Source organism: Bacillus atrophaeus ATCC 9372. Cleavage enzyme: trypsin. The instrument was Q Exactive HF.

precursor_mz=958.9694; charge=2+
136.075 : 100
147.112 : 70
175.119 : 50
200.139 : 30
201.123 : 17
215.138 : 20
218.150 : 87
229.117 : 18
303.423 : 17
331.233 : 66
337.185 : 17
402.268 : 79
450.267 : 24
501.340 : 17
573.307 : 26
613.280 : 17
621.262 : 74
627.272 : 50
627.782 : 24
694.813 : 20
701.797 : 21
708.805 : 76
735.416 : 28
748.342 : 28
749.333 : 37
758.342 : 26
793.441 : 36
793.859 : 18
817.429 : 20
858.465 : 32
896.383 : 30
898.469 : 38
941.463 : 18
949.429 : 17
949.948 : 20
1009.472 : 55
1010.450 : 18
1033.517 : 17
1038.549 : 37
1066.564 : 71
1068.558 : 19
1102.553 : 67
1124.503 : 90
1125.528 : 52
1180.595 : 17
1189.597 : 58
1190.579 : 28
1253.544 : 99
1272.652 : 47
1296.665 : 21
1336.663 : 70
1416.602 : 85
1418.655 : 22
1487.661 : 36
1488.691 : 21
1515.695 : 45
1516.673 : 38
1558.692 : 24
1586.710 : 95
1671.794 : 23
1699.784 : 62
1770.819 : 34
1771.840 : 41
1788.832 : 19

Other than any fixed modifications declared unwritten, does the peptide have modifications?
The answer is no.

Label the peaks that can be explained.
136.075 (immonium Y), 1253.544 (b10+), 1586.710 (b13+), 1124.503 (b9+), 218.150 (y2+), 1416.602 (b11+), 402.268 (y4+), 708.805 (b11++), 621.262 (b5+), 147.112 (y1+), 331.233 (y3+), 1699.784 (b14+), 1009.472 (b8+), 627.272 (b10++), 1515.695 (b12+), 749.333 (b6+), 793.441 (y7+), 1770.819 (b15+), 896.383 (b7+), 200.139 (y2-H2O+), 758.342 (b12++), 1671.794 (a14+), 1296.665 (y11+), 793.859 (b13++), 229.117 (ID internal), 501.340 (y5+), 201.123 (y2-NH3+)

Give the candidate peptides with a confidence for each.
GERYDQFIDEYVALAK
Reliability: confident

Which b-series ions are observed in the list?
b5, b6, b7, b8, b9, b10, b11, b12, b13, b14 and b15.

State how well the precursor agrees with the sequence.
Error in ppm: -3.8 (calculated m/z 958.9731).

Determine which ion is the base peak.
Identity of m/z 136.075: immonium Y - the immonium ion of tyrosine.